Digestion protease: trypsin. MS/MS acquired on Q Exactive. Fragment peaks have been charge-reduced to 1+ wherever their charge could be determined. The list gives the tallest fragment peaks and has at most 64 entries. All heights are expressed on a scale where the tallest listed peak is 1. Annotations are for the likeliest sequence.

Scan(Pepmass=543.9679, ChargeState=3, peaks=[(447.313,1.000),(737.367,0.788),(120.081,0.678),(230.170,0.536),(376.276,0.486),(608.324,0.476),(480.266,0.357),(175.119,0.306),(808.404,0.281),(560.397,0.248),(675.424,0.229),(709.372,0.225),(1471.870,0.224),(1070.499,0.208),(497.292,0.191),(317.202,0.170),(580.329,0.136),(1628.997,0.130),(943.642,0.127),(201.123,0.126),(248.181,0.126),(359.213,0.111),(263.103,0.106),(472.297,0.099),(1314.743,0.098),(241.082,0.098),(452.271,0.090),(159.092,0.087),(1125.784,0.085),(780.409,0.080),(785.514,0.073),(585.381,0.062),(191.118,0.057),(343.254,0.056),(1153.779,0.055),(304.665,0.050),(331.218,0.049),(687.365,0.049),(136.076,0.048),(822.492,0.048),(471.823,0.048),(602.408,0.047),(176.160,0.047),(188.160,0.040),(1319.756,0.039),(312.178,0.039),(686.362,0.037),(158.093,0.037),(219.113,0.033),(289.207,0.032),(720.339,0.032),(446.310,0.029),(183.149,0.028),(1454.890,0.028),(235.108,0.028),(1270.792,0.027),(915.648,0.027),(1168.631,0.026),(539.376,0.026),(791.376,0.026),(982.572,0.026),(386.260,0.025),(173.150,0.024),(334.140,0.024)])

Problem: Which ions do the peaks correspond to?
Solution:
120.081: immonium F
136.076: immonium Y
191.118: int AF-CO
219.113: int AF
230.170: intact tag
235.108: int FD-CO
263.103: int FD
289.207: a(1)
317.202: b(1)
334.140: int AFD
376.276: y(1)
447.313: y(2)
452.271: a(2)
480.266: b(2)
560.397: y(3)
580.329: a(3)
608.324: b(3)
675.424: y(4)
709.372: a(4)
720.339: b(4)-NH3
737.367: b(4)
780.409: a(5)
791.376: b(5)-NH3
808.404: b(5)
822.492: y(5)
1070.499: b(7)

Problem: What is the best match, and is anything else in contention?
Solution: [+229.1629]-SYQEAFDIAK[+229.1629] (confidence 99%)

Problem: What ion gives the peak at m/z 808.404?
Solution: The ion at m/z 808.404 is b(5), corresponding to the first 5 residues (SYQEA), charge 1+.